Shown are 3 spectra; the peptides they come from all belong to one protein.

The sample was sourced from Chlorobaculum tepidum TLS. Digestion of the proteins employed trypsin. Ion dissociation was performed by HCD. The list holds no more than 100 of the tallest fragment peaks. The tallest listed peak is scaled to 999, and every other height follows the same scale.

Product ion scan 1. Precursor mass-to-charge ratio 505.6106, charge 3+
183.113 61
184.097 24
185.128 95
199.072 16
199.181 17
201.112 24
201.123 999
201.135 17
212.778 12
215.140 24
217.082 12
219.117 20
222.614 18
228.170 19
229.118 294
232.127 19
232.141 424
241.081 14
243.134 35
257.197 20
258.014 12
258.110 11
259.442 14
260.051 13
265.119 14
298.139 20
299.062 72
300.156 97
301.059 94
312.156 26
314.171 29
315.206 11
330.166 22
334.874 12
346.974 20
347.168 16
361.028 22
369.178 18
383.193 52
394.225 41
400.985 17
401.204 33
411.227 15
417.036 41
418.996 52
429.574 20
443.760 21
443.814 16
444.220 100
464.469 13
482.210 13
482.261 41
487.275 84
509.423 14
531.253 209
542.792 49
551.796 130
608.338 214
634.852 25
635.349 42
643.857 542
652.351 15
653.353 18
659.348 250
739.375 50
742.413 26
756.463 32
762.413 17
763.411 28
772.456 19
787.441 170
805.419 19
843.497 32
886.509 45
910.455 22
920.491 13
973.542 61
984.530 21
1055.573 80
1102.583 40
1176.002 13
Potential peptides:
- DLALESVKKSPDGR	secure
Ions assigned:
185.128	internal LA
199.072	internal ES-H2O
201.123	a2
215.140	internal LE-CO
217.082	internal ES
222.614	y4^2+
228.170	internal VK
229.118	b2
232.141	y2
243.134	internal LE
257.197	internal KK
300.156	b3
312.156	internal LES-H2O
314.171	internal ALE
315.206	internal SVK
330.166	internal LES
347.168	y3
394.225	y7^2+
401.204	internal ALES
429.574	y12^3+
443.760	y8^2+
444.220	y4
487.275	y9^2+
531.253	y5
542.792	y10-H2O^2+
551.796	y10^2+
608.338	y11^2+
634.852	y12-H2O^2+
635.349	y12-NH3^2+
643.857	y12^2+
659.348	y6
787.441	y7
886.509	y8
973.542	y9
1102.583	y10

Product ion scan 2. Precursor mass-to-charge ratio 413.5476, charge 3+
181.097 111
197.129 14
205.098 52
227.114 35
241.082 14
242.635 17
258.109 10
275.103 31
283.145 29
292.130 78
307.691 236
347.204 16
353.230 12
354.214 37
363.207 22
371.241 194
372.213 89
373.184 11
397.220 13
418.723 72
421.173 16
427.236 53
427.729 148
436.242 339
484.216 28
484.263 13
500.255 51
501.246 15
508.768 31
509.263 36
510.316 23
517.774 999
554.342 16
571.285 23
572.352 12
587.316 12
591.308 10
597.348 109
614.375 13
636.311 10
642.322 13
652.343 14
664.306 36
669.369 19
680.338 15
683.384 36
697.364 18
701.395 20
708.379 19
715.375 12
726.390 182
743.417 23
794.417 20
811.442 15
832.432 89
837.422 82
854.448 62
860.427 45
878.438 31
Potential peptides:
- GFYQESRPVR	secure
Ions assigned:
197.129	internal PV
205.098	b2
258.109	internal QE
292.130	internal YQ
307.691	y5^2+
353.230	y3-H2O
354.214	y3-NH3
363.207	y6-H2O^2+
371.241	y3
372.213	y6^2+
373.184	internal ESR
421.173	internal YQE
427.236	y7-H2O^2+
427.729	y7-NH3^2+
436.242	y7^2+
501.246	internal QESR
508.768	y8-H2O^2+
509.263	y8-NH3^2+
510.316	y4-NH3
517.774	y8^2+
591.308	y9^2+
597.348	y5-NH3
614.375	y5
726.390	y6-NH3
743.417	y6
854.448	y7-NH3

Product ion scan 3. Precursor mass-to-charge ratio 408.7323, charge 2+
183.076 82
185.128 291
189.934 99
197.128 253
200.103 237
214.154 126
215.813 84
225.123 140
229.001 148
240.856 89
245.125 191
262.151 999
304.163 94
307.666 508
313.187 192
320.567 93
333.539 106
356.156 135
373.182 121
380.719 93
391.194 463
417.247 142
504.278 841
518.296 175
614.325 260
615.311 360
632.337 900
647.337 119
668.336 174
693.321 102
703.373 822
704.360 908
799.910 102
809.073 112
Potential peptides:
- LAQLESR	secure
Ions assigned:
185.128	b2
200.103	internal AQ
245.125	y2-NH3
262.151	y2
307.666	y5-H2O^2+
313.187	b3
373.182	y3-H2O
391.194	y3
504.278	y4
614.325	y5-H2O
615.311	y5-NH3
632.337	y5
703.373	y6
Apparently also in the isolation window: IGETIER/2 at m/z 409.22, with y2 304.163, y3 417.247, y4 518.296, y5 647.337, y6 704.360

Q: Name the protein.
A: Periplasmic heavy metal sensor (CT1309, Q8KCV1).

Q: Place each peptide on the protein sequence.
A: GFYQESRPVR (86-95), DLALESVKKSPDGR (104-117), LAQLESR (133-139).

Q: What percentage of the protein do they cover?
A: Covered residues: 31/171 (18%).